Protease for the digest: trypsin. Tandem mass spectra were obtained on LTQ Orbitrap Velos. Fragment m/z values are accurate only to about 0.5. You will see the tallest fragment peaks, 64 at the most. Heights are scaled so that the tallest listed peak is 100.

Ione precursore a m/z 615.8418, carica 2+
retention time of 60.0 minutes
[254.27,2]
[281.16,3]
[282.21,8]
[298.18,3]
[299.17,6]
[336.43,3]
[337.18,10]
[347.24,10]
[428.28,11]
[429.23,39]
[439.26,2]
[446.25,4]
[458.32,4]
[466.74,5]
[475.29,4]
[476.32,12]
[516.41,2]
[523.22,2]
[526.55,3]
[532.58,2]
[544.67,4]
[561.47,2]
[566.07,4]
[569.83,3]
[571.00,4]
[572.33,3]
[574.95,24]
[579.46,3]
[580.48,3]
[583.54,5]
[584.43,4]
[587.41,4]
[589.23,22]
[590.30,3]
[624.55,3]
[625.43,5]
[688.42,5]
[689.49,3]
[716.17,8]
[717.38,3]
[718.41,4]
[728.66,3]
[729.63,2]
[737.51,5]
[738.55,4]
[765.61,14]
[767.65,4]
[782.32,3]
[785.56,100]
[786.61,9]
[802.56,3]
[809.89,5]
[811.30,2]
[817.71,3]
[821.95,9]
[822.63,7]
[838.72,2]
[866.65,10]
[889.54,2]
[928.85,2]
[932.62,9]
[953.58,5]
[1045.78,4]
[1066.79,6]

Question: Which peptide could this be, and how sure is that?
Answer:
- QGLM(ox)PVLESLK (prob. 99%)

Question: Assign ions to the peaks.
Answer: 281.16 = b3-18 | 282.21 = b3-17 | 299.17 = b3 | 347.24 = y3 | 428.28 = b4-18 | 429.23 = b4-17 | 446.25 = b4 | 458.32 = y4-18 | 466.74 = y8^2 | 476.32 = y4 | 572.33 = y5-17 | 589.23 = y5 | 590.30 = y5 13C | 688.42 = y6 | 689.49 = y6 13C | 737.51 = b7-18 | 785.56 = y7 | 786.61 = y7 13C | 932.62 = y8 | 953.58 = b9-18

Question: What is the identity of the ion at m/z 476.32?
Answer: The signal at m/z 476.32 corresponds to y4, namely the last 4 residues (ESLK), charge 1+.

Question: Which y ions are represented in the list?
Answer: y3, y4, y5, y6, y7 and y8.

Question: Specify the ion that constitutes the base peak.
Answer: For m/z 785.56, the assignment is y7: the last 7 residues (PVLESLK), charge 1+.

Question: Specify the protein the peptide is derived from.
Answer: Apolipoprotein A1 (APOA1, A0AC11CS51), residues 223 to 233.